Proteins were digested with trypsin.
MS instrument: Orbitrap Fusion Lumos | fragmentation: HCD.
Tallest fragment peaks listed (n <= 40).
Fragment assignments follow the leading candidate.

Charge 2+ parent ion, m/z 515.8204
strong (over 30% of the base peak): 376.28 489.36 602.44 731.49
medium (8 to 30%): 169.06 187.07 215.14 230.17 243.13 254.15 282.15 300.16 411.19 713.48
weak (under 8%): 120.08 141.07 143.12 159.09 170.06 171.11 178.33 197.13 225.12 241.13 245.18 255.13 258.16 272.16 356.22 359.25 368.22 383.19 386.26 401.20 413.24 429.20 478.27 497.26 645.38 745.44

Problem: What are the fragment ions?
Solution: {"y_1": 376.28, "y_2": 489.36, "y_3": 602.44, "y_4": 731.49, "b_2": 187.07, "b_3": 300.16, "b_4": 429.20, "y_1-NH3": 359.25, "y_4-H2O": 713.48, "b_2-H2O": 169.06, "b_3-H2O": 282.15, "b_4-H2O": 411.19, "a_3": 272.16, "a_4": 401.20, "int. GL-CO": 143.12, "int. GL": 171.11, "int. LE-CO": 215.14, "int. LE-H2O": 225.12, "int. LE": 243.13, "int. LEL": 356.22, "int. GLEL": 413.24, "whole tag": 230.17}

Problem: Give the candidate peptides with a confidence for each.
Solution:
1. EGLELLK[+229.1629] (0.98)

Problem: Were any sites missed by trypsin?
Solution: Missed sites: 0.